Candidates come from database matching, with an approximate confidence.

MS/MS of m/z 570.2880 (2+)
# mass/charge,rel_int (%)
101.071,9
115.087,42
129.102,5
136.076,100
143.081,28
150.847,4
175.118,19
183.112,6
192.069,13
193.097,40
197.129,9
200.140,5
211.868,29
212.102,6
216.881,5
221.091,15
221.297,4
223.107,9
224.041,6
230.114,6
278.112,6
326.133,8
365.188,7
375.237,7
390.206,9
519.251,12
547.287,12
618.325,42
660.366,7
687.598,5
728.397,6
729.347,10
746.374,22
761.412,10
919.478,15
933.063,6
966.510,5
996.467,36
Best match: GYGTTLGN[Deamidated]SLR - 95%
Mods: deamidation on N8 | Explained intensity: 40% | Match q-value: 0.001 | Protein match: DNA-directed RNA polymerase subunit alpha (rpoA, P20429) | Residues: 31-41
Labelled peaks: 136.08: immonium Y | 193.10: a2 | 175.12: y1 | 919.48: y9 | 221.09: b2 | 547.29: y5 | 761.41: y7 | 375.24: y3 | 660.37: y6 | 278.11: b3

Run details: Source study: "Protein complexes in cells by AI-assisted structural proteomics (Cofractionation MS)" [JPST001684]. Organism(s): Bacillus subtilis subsp. subtilis str. 168. Experimental condition: strain: 168. Enzyme used for proteolysis: trypsin. Acquired on Q Exactive.